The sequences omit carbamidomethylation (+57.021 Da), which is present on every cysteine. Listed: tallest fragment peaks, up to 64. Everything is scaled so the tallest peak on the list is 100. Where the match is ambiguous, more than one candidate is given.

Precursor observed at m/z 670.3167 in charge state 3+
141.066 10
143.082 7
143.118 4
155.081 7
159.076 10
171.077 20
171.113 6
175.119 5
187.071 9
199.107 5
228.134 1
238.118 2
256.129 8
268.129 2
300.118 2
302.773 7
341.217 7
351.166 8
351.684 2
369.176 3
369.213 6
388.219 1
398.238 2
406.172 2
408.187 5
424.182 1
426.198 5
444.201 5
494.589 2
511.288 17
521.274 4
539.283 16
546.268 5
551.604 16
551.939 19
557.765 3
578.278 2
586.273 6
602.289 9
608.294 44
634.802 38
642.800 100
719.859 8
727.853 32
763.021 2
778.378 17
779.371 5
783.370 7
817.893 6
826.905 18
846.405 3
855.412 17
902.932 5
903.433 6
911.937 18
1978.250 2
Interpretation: GEP[Oxidation]GPTGLP[Oxidation]GP[Oxidation]P[Oxidation]GERGGP[Oxidation]GSR
Reliability: 0.75
Fragment matches:
mz,ion
175.119,y1 +R
546.268,y6
351.684,y7++ +R
557.765,y11++
586.273,y12++ +G
642.800,y13++ +P[Oxidation]
727.853,y15++ +GL
778.378,y16++ +T
826.905,y17++ +P
855.412,y18++ +G
911.937,y19++ +P[Oxidation]
608.294,y19+++
187.071,b2 +GE
300.118,b3 +P[Oxidation]
817.893,y17-H2O++
846.405,y18-H2O++
902.932,y19-H2O++
903.433,y19-NH3++
159.076,a2
143.082,int P[Oxidation]G-CO
143.118,int GL-CO
155.081,int GP
171.077,int P[Oxidation]G
171.113,int GL
199.107,int PT
238.118,int GPT-H2O
256.129,int GPT
268.129,int P[Oxidation]GP
369.176,int P[Oxidation]GPT
369.213,int PTGL
426.198,int P[Oxidation]GPTG
539.283,int P[Oxidation]GPTGL

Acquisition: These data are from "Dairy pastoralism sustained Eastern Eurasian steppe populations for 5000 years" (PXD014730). The sample was obtained from Homo sapiens. Ancient dental calculus from individuals at archaeological sites in the Eastern Eurasian steppe was analysed by shotgun proteomics to detect dietary milk proteins. The aim was to date the onset of ruminant and horse dairying across about 5000 years. Recorded for this sample: material: dental calculus; extract: demineralized, SP3 protein extraction. The protein sample was treated with trypsin for digestion. Spectra were acquired on Q Exactive.